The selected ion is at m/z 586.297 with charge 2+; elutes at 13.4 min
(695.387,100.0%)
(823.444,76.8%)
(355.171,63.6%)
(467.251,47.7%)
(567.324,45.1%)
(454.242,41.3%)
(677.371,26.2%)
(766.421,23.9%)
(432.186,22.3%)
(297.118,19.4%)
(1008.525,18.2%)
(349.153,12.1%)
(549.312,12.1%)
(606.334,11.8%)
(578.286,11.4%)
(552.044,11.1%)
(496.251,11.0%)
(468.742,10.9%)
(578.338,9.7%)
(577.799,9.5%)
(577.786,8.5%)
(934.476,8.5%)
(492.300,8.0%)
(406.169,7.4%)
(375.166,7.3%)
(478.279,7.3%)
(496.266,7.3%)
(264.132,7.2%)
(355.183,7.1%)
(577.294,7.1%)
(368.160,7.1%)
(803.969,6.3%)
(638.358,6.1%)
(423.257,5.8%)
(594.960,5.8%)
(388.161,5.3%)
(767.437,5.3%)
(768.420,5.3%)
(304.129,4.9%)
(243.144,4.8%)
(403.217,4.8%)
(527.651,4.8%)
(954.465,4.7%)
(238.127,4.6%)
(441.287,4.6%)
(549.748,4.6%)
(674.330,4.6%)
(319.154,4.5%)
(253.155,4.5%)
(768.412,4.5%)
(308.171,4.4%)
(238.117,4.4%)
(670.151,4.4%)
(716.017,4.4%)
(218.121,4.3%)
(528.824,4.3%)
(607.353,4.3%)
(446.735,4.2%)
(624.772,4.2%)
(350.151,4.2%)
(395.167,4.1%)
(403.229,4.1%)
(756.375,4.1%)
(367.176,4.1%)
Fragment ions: 695.387 -> y7 | 823.444 -> y9 | 355.171 -> y3 | 567.324 -> y5 | 454.242 -> y4 | 766.421 -> y8 | 1008.525 -> y11 | 349.153 -> b3 | 578.286 -> precursor-NH3 2+ isotope | 496.251 -> y11-NH3 2+ | 468.742 -> b10-H2O 2+ | 577.799 -> precursor-H2O 2+ isotope | 577.786 -> precursor-NH3 2+ | 934.476 -> y10-NH3 | 406.169 -> b4 | 577.294 -> precursor-H2O 2+ | 638.358 -> y6 | 388.161 -> b4-H2O | 954.465 -> b10 | 308.171 -> VHA internal
Ranking:
- YGQGAGALVHAQ | 99%
Modifications: none
Monoisotopic mass: 1170.5782 Da
Intensity explained: 58%
Bond coverage: 9 of 11
Residues the ladder does not order: G2-Q3, A11-Q12

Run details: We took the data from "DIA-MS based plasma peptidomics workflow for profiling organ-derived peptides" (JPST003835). Species of origin: Mus musculus. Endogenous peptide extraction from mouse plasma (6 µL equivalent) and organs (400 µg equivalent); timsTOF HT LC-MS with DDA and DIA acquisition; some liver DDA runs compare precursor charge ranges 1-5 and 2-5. Conditions of this sample: material: kidney; extract: endogenous peptide extract. A protease was not used on the sample before the peptides were measured. The peptides were measured on timsTOF HT.